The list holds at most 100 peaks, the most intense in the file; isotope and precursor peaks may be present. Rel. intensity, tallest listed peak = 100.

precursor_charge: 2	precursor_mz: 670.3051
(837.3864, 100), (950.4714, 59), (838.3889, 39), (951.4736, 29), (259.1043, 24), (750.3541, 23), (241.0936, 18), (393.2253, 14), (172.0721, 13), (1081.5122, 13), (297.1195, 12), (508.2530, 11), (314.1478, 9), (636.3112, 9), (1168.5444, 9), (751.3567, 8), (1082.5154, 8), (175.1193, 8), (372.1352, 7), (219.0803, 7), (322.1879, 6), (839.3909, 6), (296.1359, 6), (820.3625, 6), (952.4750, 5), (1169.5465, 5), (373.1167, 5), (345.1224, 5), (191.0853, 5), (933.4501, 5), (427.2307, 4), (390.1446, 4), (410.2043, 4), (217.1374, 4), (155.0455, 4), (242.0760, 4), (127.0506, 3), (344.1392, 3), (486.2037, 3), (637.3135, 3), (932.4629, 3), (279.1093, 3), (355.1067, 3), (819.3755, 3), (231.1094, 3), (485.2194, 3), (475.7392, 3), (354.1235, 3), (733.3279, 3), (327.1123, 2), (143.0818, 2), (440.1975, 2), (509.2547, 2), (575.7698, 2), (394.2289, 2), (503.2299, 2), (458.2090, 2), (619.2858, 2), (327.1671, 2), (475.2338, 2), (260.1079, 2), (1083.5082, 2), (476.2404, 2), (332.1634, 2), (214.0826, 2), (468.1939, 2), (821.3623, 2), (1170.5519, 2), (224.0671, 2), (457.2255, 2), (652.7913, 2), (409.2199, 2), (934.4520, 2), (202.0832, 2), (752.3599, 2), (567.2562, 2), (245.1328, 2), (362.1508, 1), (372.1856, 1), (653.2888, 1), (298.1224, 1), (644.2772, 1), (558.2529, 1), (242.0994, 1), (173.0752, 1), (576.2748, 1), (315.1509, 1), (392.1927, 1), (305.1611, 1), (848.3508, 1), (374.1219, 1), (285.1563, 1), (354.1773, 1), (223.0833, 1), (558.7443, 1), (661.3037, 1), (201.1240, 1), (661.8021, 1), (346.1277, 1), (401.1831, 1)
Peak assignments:
175.1193	y1
322.1879	y2
393.2253	y3
508.2530	y4
636.3112	y5
750.3541	y6
837.3864	y7
950.4714	y8
475.7392	y8^2+
1081.5122	y9
1168.5444	y10
172.0721	b2
259.1043	b3
390.1446	b4
503.2299	b5
305.1611	y2-NH3
619.2858	y5-NH3
733.3279	y6-NH3
819.3755	y7-H2O
820.3625	y7-NH3
932.4629	y8-H2O
933.4501	y8-NH3
575.7698	y10-H2O^2+
155.0455	b2-NH3
241.0936	b3-H2O
242.0760	b3-NH3
372.1352	b4-H2O
373.1167	b4-NH3
485.2194	b5-H2O
486.2037	b5-NH3
231.1094	a3
362.1508	a4
475.2338	a5
661.3037	parent-H2O^2+
191.0853	internal SM-CO
201.1240	internal LS
202.0832	internal NS
217.1374	internal ML-CO
219.0803	internal SM
245.1328	internal ML
332.1634	internal SML
173.0752	b2 M+1
242.0994	b3-H2O M+1
260.1079	b3 M+1
374.1219	b4-NH3 M+1
394.2289	y3 M+1
476.2404	y8^2+ M+1
509.2547	y4 M+1
576.2748	y10-H2O^2+ M+1
637.3135	y5 M+1
661.8021	parent-H2O^2+ M+1
751.3567	y6 M+1
752.3599	y6 M+2
821.3623	y7-NH3 M+1
838.3889	y7 M+1
839.3909	y7 M+2
934.4520	y8-NH3 M+1
951.4736	y8 M+1
952.4750	y8 M+2
1082.5154	y9 M+1
1169.5465	y10 M+1
1170.5519	y10 M+2
Top candidate: GNSMLSNQDAFR (near certain)
Formula: C54H86N18O20S
Theoretical neutral mass: 1338.5986 Da
Matched intensity: 84%
Protein: Differentially expressed in FDCP 6 homolog (DEF6, Q9H4E7)
Taxon: Homo sapiens
Measured neutral mass: 1338.596 Da
Residues whose order the peaks leave open: G1-N2

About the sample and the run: The sample is from Homo sapiens. The spectra were recorded with HCD fragmentation.